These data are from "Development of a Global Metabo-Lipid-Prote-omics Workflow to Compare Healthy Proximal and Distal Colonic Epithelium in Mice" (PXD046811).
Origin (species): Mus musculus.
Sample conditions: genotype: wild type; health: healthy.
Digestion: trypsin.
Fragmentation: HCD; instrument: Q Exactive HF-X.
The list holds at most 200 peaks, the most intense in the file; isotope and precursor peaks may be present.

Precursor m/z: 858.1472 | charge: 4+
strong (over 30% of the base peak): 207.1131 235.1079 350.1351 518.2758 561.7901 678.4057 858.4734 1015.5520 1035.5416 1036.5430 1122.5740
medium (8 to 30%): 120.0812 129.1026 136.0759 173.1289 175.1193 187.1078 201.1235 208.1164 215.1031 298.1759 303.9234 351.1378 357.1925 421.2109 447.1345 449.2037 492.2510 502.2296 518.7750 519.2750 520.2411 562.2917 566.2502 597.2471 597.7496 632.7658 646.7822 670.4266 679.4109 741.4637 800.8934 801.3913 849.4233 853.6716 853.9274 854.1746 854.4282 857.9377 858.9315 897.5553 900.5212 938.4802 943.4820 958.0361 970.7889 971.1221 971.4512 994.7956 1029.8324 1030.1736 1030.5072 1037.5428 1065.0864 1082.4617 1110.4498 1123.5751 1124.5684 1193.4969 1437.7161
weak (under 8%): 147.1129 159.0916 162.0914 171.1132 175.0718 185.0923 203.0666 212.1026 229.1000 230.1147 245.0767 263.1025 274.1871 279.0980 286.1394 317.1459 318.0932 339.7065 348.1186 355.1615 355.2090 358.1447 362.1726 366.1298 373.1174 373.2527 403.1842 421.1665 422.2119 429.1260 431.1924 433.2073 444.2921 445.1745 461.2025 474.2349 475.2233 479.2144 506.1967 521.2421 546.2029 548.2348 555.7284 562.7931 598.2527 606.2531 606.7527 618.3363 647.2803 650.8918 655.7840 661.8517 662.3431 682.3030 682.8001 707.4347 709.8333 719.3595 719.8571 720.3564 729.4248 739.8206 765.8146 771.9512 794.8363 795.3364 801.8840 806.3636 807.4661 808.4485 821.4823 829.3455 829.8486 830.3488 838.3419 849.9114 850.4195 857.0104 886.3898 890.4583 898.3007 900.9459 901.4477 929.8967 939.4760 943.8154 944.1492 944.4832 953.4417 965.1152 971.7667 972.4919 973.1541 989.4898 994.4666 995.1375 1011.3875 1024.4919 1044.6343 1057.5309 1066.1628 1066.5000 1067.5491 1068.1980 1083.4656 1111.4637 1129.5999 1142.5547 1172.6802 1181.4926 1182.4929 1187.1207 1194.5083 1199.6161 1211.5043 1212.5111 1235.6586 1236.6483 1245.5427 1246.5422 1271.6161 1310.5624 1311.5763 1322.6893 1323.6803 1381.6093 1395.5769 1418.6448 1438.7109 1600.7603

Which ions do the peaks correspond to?
175.12: y1, 274.19: y2, 373.25: y3, 444.29: y4, 678.41: y6, 339.71: y6++, 938.48: y8, 1035.54: y9, 518.28: y9++, 1122.57: y10, 561.79: y10++, 1235.66: y11, 618.34: y11++, 1322.69: y12, 661.85: y12++, 1437.72: y13, 719.36: y13++, 800.89: y14++, 900.95: y16++, 970.79: y26+++, 994.47: y27+++, 235.11: b2, 350.14: b3, 449.20: b4, 520.24: b5, 765.81: b14++, 431.19: b4-H2O, 502.23: b5-H2O, 207.11: a2, 421.21: a4, 171.11: internal VA, 173.13: internal VT-CO, 185.09: internal SP, 187.11: internal DV-CO, 201.12: internal VT, 215.10: internal DV, 229.10: internal PM, 245.08: internal DE, 263.10: internal FD, 279.10: internal YD, 286.14: internal DVA, 298.18: internal LSP, 348.12: internal YDS-H2O, 358.14: internal PME, 362.17: internal FDV, 366.13: internal YDS, 373.12: internal PC[Carbamidomethyl]D, 403.18: internal DSLS, 433.21: internal FDVA, 445.17: internal SPME, 479.21: internal TVYD, 120.08: imm(F), 136.08: imm(Y), 208.12: a2 isotope, 351.14: b3 isotope, 422.21: a4 isotope, 518.78: y9++ isotope, 519.28: y9++ 2nd isotope, 521.24: b5 isotope, 562.29: y10++ isotope, 562.79: y10++ 2nd isotope, 679.41: y6 isotope, 719.86: y13++ isotope, 720.36: y13++ 2nd isotope, 801.39: y14++ isotope, 901.45: y16++ isotope, 939.48: y8 isotope, 971.12: y26+++ isotope, 971.45: y26+++ 2nd isotope, 994.80: y27+++ isotope, 995.14: y27+++ 2nd isotope, 1036.54: y9 isotope, 1037.54: y9 2nd isotope, 1123.58: y10 isotope, 1438.71: y13 isotope

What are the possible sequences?
SFDVAPC[Carbamidomethyl]DEHGSDLVTVYDSLSPMEPHAVVR
Est. probability: 0.99
Not ruled out: -
Likely also present: SDDEVDDSAVELKQFGVAPLTIAR/3 at m/z 859.11, with 203.07: b2, 318.09: b3, 447.13: b4, 546.20: b5, 670.43: y6, 741.46: y7, 897.56: y9, 1172.68: y11